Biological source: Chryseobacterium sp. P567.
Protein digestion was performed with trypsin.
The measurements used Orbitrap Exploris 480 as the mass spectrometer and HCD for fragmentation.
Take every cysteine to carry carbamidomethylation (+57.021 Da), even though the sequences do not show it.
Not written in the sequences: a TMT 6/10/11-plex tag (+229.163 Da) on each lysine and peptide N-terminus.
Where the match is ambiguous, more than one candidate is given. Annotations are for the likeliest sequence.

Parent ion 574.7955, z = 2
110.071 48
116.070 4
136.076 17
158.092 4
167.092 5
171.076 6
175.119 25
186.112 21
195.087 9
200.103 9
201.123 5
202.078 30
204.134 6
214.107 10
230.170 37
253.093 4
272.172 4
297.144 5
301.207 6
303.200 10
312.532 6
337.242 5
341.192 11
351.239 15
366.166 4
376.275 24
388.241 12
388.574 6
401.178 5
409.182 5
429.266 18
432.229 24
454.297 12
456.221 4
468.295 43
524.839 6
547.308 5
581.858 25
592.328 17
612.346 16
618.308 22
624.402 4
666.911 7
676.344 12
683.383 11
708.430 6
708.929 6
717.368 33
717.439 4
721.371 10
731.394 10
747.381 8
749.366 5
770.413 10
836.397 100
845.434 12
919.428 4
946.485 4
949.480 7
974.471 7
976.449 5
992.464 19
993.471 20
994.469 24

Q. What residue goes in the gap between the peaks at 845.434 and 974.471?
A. Between the peaks lies a gap of 129.037, matching glutamate (E), for which the residue mass is 129.043.

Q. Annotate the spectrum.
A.
y1	175.12
y5	717.37
b2	432.23
b3	618.31
b4	731.39
b5	845.43
b6	974.47
y1-NH3	158.09
y3-NH3	401.18
a6	946.49
whole tag	230.17

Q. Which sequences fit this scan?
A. SDWLNER
Certainty: strong

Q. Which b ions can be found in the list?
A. b2, b3, b4, b5 and b6.

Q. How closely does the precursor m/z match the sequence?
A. Compared with the calculated m/z (574.7985), the error amounts to -5.2 ppm.